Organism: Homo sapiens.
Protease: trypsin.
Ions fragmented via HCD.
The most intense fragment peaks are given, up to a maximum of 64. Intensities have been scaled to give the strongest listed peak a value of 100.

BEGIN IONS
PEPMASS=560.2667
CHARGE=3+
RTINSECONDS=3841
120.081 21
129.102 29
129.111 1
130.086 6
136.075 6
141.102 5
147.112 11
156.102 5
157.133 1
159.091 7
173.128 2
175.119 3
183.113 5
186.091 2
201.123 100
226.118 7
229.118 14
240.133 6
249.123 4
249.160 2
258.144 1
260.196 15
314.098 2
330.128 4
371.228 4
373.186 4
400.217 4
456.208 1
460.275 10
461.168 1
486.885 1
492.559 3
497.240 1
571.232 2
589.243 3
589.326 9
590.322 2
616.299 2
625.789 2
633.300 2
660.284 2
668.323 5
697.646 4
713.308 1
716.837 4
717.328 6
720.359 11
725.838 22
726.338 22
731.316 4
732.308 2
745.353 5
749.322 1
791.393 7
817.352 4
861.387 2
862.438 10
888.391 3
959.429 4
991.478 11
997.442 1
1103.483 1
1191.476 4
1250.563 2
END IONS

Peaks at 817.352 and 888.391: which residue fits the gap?
The match is alanine (A): gap 71.039, residue mass 71.037.

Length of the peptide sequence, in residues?
Peptide length = 15 residues.

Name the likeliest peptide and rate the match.
DIDSEKEAAMEAEIK
Reliability: confident, 99%

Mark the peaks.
[(129.102, "y1-H2O"), (130.086, "y1-NH3"), (147.112, "y1"), (201.123, "a2"), (229.118, "b2"), (240.133, "int. EK-H2O"), (258.144, "int. EK"), (260.196, "y2"), (330.128, "int. EAE"), (371.228, "y3-H2O"), (400.217, "int. KEAA"), (460.275, "y4"), (461.168, "int. MEAE"), (589.326, "y5"), (616.299, "y11-NH3^2+"), (668.323, "y12^2+"), (716.837, "y13-H2O^2+"), (717.328, "y13-NH3^2+"), (720.359, "y6"), (725.838, "y13^2+"), (726.338, "y13^2+ 13C"), (791.393, "y7"), (817.352, "b7"), (862.438, "y8"), (888.391, "b8"), (959.429, "b9"), (991.478, "y9")]